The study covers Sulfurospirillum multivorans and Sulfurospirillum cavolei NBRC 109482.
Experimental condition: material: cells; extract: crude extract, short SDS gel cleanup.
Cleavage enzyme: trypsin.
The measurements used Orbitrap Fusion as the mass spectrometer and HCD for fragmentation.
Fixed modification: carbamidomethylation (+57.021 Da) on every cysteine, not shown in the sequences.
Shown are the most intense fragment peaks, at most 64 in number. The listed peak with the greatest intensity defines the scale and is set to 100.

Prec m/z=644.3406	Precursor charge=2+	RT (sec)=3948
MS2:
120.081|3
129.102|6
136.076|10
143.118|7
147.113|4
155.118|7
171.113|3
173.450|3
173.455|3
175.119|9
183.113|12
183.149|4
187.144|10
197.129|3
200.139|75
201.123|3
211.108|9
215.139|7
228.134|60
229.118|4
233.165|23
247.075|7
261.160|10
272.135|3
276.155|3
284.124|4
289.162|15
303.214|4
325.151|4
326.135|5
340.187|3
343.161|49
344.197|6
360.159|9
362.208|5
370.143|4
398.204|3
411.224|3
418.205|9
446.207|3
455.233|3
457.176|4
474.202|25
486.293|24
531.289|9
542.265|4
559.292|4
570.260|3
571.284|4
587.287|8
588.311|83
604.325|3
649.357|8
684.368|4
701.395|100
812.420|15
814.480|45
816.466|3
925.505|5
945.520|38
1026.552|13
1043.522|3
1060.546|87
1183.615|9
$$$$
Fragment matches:
175.12 → y(1) +R
289.16 → y(2) +N
418.21 → y(3) +E
531.29 → y(4) +L
588.31 → y(5) +G
701.40 → y(6) +L
814.48 → y(7) +I
945.52 → y(8) +M
1060.55 → y(9) +D
228.13 → b(2) +NL
343.16 → b(3) +D
474.20 → b(4) +M
587.29 → b(5) +I
272.14 → y(2)-NH3
571.28 → y(5)-NH3
684.37 → y(6)-NH3
1043.52 → y(9)-NH3
211.11 → b(2)-NH3
325.15 → b(3)-H2O
326.14 → b(3)-NH3
457.18 → b(4)-NH3
570.26 → b(5)-NH3
200.14 → a(2)
446.21 → a(4)
559.29 → a(5)
143.12 → int(LG-CO)
171.11 → int(LG)
201.12 → int(LD-CO)
229.12 → int(LD)
247.08 → int(DM)
360.16 → int(LDM)
Match: NLDMILGLENR
ID confidence: 0.99
Formula: C54H94N16O18S; Theoretical neutral mass: 1286.6653 Da; Precursor mass error: +1.1 ppm; Explained intensity: 75%; Bonds covered: 9 of 10; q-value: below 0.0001